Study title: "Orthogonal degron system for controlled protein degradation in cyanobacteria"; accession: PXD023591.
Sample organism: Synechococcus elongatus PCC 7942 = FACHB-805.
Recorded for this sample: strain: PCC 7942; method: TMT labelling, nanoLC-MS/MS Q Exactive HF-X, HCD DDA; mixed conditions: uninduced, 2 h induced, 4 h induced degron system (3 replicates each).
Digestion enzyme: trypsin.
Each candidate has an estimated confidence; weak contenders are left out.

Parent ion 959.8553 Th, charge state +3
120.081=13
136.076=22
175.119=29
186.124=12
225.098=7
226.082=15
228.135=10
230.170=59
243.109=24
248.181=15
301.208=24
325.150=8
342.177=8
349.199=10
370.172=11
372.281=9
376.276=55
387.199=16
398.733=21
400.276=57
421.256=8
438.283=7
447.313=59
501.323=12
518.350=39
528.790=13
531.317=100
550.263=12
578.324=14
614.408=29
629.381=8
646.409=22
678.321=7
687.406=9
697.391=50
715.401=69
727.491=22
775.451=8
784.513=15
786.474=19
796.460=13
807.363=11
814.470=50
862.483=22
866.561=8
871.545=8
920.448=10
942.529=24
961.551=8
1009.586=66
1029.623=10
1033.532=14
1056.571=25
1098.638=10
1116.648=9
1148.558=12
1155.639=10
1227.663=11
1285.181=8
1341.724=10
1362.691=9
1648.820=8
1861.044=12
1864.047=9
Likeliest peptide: [TMT6plex]-AVTLLGSTGSIGTQTLDILEQYPDR, 99%
Formula: C123[13C]4H210N31[15N]O43; Theoretical neutral mass: 2876.5334 Da; Error: +3.7 ppm; Matched intensity: 32%; Cleavages seen: 19 of 24; Organism: Synechococcus elongatus; Observed mass: 2876.544 Da
Fragment annotation:
230.170: whole tag
400.276: b2
175.119: y1
614.408: b4
301.208: b1
727.491: b5
136.076: immonium Y
387.199: y3
784.513: b6
1033.532: y8
501.323: b3
1148.558: y9
550.263: y4
370.172: y3-NH3
807.363: y6
920.448: y7
1098.638: b10-H2O
1029.623: b9
1116.648: b10
372.281: a2
1362.691: y11
1648.820: y14
871.545: b7
678.321: y5